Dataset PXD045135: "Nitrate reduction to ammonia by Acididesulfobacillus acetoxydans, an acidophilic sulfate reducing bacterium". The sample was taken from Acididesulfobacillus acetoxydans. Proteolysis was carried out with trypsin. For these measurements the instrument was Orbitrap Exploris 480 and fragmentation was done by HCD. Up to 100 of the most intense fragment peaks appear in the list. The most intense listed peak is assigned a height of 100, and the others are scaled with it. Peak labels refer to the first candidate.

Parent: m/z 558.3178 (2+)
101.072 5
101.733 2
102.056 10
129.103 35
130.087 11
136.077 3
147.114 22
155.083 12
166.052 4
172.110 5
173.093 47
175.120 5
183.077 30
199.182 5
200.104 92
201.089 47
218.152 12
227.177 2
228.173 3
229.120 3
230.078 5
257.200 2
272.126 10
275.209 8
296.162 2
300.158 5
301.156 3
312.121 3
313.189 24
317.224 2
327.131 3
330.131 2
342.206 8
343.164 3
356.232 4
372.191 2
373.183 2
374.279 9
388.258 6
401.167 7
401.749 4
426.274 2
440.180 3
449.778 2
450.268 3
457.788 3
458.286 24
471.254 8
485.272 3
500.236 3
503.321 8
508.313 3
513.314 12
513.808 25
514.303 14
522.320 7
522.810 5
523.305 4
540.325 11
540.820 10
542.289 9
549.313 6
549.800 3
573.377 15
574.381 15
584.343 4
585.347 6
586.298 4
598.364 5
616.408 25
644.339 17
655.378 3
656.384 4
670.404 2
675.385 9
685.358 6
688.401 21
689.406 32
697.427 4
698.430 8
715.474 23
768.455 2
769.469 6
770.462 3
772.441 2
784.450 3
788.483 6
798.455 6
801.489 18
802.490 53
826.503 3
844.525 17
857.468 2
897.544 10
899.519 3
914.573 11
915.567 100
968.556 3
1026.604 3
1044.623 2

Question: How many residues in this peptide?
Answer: It contains 10 residues.

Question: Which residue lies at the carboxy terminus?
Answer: K, that is, lysine.

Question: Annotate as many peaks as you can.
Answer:
  102.056 immonium E
  129.103 y1-18
  130.087 y1-17
  147.114 y1
  173.093 a2
  183.077 b2-18
  201.089 b2
  257.200 y2-18
  272.126 b3
  275.209 y2
  300.158 AEV internal
  312.121 EAE-18 internal
  330.131 EAE internal
  342.206 EVL internal
  374.279 y3
  401.167 b4
  458.286 y8(2+)
  485.272 b9(2+)
  500.236 b5
  503.321 y4
  513.808 y9-18(2+)
  522.810 y9(2+)
  549.313 parent-18(2+)
  549.800 parent-17(2+)
  616.408 y5
  715.474 y6
  826.503 y7-18
  844.525 y7
  897.544 y8-18
  915.567 y8
  1026.604 y9-18

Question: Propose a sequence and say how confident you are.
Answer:
1) AEAEVLEVKK 90%
Probably mixed in: AQLLDGKAVAK, 2+, precursor 557.34. Ions: b2 200.104, y2 218.152, b3 313.189, y4 388.258, b4 426.274, y6 573.377, y7 688.401, y8 801.489, y9 914.573